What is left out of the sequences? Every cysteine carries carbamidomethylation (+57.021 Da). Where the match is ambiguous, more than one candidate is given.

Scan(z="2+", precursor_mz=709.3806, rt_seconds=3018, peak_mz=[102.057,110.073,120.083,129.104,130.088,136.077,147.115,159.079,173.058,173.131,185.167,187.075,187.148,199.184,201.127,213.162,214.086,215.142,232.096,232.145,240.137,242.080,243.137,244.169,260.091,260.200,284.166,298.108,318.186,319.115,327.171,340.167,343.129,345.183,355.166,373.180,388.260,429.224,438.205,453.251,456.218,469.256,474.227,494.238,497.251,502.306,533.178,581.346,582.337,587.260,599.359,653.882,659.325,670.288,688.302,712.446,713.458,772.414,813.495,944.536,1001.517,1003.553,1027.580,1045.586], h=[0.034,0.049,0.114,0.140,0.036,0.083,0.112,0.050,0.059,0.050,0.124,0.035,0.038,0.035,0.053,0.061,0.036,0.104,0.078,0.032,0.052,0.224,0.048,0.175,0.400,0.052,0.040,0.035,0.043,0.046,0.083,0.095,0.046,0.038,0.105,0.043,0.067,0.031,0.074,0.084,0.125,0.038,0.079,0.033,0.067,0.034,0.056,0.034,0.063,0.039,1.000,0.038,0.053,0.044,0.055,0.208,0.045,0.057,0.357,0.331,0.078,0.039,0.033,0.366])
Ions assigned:
129.10,y_1-H2O
130.09,y_1-NH3
147.12,y_1
173.06,b_2
173.13,SL-CO internal
187.15,LT-CO internal
201.13,SL internal
215.14,LT internal
232.10,a_3
242.08,b_3-H2O
260.09,b_3
260.20,y_2
340.17,PNGA internal
345.18,a_4
355.17,b_4-H2O
373.18,b_4
388.26,y_4
453.25,PNGAL internal
456.22,b_5-H2O
474.23,b_5
502.31,y_5
582.34,y_6-NH3
587.26,b_6-H2O
599.36,y_6
688.30,b_7-H2O
712.45,y_7
813.50,y_8
944.54,y_9
1027.58,y_10-H2O
1045.59,y_10
Proposed sequence: DGSLTMTIPNGALK [confident, 99%]
Calculated monoisotopic mass: 1416.7283 Da | Error: +13.0 ppm | Bonds covered: 11 of 13 | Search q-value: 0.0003 | Protein match: Prepilin-type N-terminal cleavage/methylation domain-containing protein (CKN69_06310, A0A5F0MVR1) | Location: 110-123 | Stretches of unproven order: D1-G2, G11-A12

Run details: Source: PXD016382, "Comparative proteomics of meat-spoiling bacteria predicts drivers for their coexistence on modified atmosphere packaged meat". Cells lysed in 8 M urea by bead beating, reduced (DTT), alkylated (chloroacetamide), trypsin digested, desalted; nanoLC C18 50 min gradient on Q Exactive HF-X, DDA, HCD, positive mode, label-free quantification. Sample conditions: material: bacterial cells; medium: meat simulation medium; time: exponential growth phase. The digesting enzyme was trypsin. How were the spectra acquired? On Q Exactive HF-X, using HCD.